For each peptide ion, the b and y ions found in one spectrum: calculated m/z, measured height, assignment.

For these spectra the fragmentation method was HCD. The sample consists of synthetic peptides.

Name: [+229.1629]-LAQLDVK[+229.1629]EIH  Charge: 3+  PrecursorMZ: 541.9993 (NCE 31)
m/z = 156.08, rel_int = 72, id = y1
m/z = 269.16, rel_int = 15, id = y2
m/z = 343.25, rel_int = 3, id = b1
m/z = 378.23, rel_int = 3, id = y4 2+
m/z = 398.20, rel_int = 3, id = y3
m/z = 414.29, rel_int = 6, id = b2
m/z = 427.77, rel_int = 14, id = y5 2+
m/z = 485.28, rel_int = 2, id = y6 2+
m/z = 613.90, rel_int = 23, id = b7 2+
m/z = 641.37, rel_int = 1, id = y9 2+
m/z = 655.43, rel_int = 4, id = b4
m/z = 678.42, rel_int = 100, id = b8 2+
m/z = 734.96, rel_int = 60, id = b9 2+
m/z = 755.46, rel_int = 3, id = y4
m/z = 770.46, rel_int = 18, id = b5
m/z = 869.53, rel_int = 1, id = b6
m/z = 969.56, rel_int = 1, id = y6

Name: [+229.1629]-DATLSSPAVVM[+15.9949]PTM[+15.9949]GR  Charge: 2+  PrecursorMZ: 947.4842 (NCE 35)
m/z = 175.12, rel_int = 18, id = y1
m/z = 232.14, rel_int = 12, id = y2
m/z = 345.20, rel_int = 100, id = b1
m/z = 416.23, rel_int = 47, id = b2
m/z = 517.28, rel_int = 76, id = b3
m/z = 577.28, rel_int = 12, id = y5
m/z = 630.37, rel_int = 59, id = b4
m/z = 717.40, rel_int = 59, id = b5
m/z = 804.43, rel_int = 65, id = b6
m/z = 972.52, rel_int = 35, id = b8
m/z = 1071.59, rel_int = 41, id = b9
m/z = 1170.66, rel_int = 29, id = b10

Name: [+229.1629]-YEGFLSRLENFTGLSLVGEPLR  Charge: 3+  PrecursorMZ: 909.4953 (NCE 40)
m/z = 175.12, rel_int = 99, id = y1
m/z = 385.26, rel_int = 100, id = y3
m/z = 393.23, rel_int = 25, id = b1
m/z = 522.28, rel_int = 25, id = b2
m/z = 541.80, rel_int = 8, id = b7 2+
m/z = 571.32, rel_int = 23, id = y5
m/z = 579.30, rel_int = 19, id = b3
m/z = 662.86, rel_int = 11, id = b9 2+
m/z = 670.39, rel_int = 18, id = y6
m/z = 719.88, rel_int = 13, id = b10 2+
m/z = 726.37, rel_int = 58, id = b4
m/z = 783.47, rel_int = 14, id = y7
m/z = 793.41, rel_int = 8, id = b11 2+
m/z = 839.45, rel_int = 37, id = b5
m/z = 843.94, rel_int = 13, id = b12 2+
m/z = 870.50, rel_int = 37, id = y8
m/z = 872.45, rel_int = 44, id = b13 2+
m/z = 926.48, rel_int = 19, id = b6
m/z = 928.99, rel_int = 20, id = b14 2+
m/z = 972.51, rel_int = 52, id = b15 2+
m/z = 983.59, rel_int = 7, id = y9
m/z = 1029.05, rel_int = 13, id = b16 2+
m/z = 1040.61, rel_int = 44, id = y10
m/z = 1103.10, rel_int = 20, id = y20 2+
m/z = 1107.09, rel_int = 9, id = b18 2+
m/z = 1141.66, rel_int = 27, id = y11
m/z = 1167.63, rel_int = 21, id = y21 2+
m/z = 1171.62, rel_int = 9, id = b19 2+
m/z = 1276.68, rel_int = 14, id = b21 2+
m/z = 1288.73, rel_int = 17, id = y12
m/z = 1402.77, rel_int = 26, id = y13
m/z = 1531.81, rel_int = 12, id = y14
m/z = 1644.90, rel_int = 11, id = y15